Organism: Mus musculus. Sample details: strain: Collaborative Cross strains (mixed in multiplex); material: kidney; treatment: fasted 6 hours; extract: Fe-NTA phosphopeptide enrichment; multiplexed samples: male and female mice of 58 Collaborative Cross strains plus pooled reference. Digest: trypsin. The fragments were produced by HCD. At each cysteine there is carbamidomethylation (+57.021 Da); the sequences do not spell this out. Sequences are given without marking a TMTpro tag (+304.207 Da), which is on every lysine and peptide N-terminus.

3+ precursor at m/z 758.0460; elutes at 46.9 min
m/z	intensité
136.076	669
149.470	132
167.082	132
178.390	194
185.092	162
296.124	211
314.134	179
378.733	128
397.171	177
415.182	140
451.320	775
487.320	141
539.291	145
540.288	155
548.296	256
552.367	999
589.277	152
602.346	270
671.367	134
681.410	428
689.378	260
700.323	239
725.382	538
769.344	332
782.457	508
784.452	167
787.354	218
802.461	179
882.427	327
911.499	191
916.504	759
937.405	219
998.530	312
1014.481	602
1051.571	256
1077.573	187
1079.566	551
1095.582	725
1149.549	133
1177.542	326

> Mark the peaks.
451.320 y(1)
552.367 y(2)
681.410 y(3)
782.457 y(4)
911.499 y(5)
998.530 y(6)
1095.582 y(7)
548.296 y(7)++
700.323 b(3)
787.354 b(4)
1014.481 b(6)
1177.542 b(7)
1077.573 y(7)-H2O
539.291 y(7)-H2O++
487.320 b(2)-H3PO4
602.346 b(3)-H3PO4
689.378 b(4)-H3PO4
769.344 b(4)-H2O
802.461 b(5)-H3PO4
882.427 b(5)-H2O
916.504 b(6)-H3PO4
1079.566 b(7)-H3PO4
1149.549 a(7)
725.382 p-H3PO4+++
167.082 PS-H2O internal
185.092 PS internal
296.124 PSE-H2O internal
314.134 PSE internal
415.182 PSET internal
136.076 Y immonium

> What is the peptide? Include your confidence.
1. S[Phospho]LDSINYPSETETK, 99%

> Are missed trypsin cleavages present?
Count: 0.

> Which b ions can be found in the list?
b3, b4, b6 and b7.

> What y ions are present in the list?
y1, y2, y3, y4, y5, y6 and y7.